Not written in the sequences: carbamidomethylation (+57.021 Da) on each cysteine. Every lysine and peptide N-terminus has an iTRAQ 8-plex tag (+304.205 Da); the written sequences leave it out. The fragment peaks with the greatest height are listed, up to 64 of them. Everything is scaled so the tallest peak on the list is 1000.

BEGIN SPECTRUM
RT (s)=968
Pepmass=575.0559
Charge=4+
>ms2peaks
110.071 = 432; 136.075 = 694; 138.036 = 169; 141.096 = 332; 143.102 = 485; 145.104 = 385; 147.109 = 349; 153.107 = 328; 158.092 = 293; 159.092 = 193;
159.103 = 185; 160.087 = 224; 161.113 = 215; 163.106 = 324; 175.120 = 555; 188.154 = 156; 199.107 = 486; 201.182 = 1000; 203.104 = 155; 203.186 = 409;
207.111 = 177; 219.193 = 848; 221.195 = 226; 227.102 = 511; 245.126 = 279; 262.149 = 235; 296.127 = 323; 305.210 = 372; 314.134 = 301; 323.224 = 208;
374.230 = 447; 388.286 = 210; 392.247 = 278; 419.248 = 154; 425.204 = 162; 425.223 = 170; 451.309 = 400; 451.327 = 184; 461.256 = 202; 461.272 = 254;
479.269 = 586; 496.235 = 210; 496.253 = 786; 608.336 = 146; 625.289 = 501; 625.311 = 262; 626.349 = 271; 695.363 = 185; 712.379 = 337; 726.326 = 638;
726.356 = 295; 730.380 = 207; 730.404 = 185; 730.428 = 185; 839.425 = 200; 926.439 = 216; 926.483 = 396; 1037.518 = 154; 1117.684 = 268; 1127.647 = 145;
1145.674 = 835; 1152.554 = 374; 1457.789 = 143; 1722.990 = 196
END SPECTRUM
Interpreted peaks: 175.12 = y1 +R, 262.15 = y2 +S, 496.25 = y4 +AY, 625.29 = y5 +E, 726.36 = y6 +T, 839.43 = y7 +L, 1152.55 = y10 +PES, 392.25 = b1 +S, 479.27 = b2 +S, 626.35 = b3 +F, 1145.67 = b5 +SK, 158.09 = y1-NH3, 245.13 = y2-NH3, 461.27 = b2-H2O, 608.34 = b3-H2O, 695.36 = b4-H2O, 1127.65 = b5-H2O, 1117.68 = a5, 296.13 = internal PES-H2O, 314.13 = internal PES, 136.08 = Imm-Y
Candidates, best first:
  SSFSKPESLTEAYSR, probability 99%
Theoretical neutral mass: 2296.2160 Da
Share of listed intensity explained: 37%
Backbone bonds with an ion: 10 of 14
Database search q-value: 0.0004
Measured neutral mass: 2296.194 Da

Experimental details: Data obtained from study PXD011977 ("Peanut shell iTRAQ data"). This sample is of Arachis hypogaea origin. Conditions of this sample: run type: fraction series; material: shell; extract: high-pH reversed-phase peptide fraction; itraq channels: mixed treatment conditions. Peptides were produced with trypsin as the protease. Measured on TripleTOF 5600.